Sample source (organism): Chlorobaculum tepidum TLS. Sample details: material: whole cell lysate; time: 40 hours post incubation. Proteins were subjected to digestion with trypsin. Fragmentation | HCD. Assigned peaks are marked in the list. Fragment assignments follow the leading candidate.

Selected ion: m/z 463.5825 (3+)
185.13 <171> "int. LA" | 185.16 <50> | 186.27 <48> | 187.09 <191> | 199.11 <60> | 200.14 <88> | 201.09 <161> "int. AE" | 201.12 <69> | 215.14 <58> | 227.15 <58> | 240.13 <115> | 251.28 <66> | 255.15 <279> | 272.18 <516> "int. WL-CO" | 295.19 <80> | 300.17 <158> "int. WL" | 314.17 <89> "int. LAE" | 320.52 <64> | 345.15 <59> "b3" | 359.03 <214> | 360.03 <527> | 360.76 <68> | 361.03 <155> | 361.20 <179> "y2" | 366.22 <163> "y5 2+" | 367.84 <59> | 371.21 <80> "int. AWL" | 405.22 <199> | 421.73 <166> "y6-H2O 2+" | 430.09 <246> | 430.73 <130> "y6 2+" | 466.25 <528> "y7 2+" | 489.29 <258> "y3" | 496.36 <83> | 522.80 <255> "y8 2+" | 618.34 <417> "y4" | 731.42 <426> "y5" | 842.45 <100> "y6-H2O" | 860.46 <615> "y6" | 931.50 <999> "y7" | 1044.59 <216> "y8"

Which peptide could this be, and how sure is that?
SAWLAEIEKWR [high]

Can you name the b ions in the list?
b3.

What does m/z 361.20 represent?
That peak, m/z 361.20, is y2: the last 2 residues (WR), charge 1+.

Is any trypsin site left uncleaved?
1 (after K9).

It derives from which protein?
Acetolactate synthase (ilvB, Q8KER5), residues 345 to 355.